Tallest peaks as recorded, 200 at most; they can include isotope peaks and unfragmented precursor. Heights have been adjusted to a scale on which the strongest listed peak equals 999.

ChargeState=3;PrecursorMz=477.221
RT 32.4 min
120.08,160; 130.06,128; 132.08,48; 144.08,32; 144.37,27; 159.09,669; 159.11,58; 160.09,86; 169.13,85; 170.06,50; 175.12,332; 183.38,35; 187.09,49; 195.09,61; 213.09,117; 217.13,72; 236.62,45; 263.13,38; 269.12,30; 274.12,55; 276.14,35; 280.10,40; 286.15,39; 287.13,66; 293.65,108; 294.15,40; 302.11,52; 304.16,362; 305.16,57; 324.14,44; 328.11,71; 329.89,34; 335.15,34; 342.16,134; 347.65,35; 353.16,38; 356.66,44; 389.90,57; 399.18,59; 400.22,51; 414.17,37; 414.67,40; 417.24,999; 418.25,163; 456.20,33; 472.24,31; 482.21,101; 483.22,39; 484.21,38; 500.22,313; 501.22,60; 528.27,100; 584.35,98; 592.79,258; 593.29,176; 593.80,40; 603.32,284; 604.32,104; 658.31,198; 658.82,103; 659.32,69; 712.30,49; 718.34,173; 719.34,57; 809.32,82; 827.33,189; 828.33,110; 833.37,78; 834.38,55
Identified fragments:
y3 417.24
imm(W) 159.09
y2 304.16
y1 175.12
b5 500.22
y4 603.32
b8 827.33
y5 718.34
y3 iso1 418.25
imm(F) 120.08
b3 342.16
PD internal 213.09
b8 iso1 828.33
y4-NH3++ 293.65
y4 iso1 604.32
b5-H2O 482.21
imm(W) iso1 160.09
b8-H2O 809.32
y6 833.37
PDD internal 328.11
y2-NH3 287.13
GH internal 195.09
b5 iso1 501.22
b4 399.18
y2 iso1 305.16
y5 iso1 719.34
y6 iso1 834.38
DW-CO internal 274.12
DW internal 302.11
y3-NH3 400.22
b7 712.30
b2-H2O 187.09
b7++ 356.66
b3-H2O 324.14
y4-NH3++ iso1 294.15
b5-H2O iso1 483.22
y2-H2O 286.15
GHGT internal 353.16
b8++ 414.17
b7-H2O++ 347.65
ID: FGHGTPDDWLER
How sure: 99%
Competing matches: none close
Mods: none
Calculated mass: 1428.6422 Da
Matched intensity: 73%
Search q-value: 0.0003
Order taken from the database: F1-H3

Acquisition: The proteins had been digested by trypsin. Acquired on Orbitrap Exploris 480 with HCD.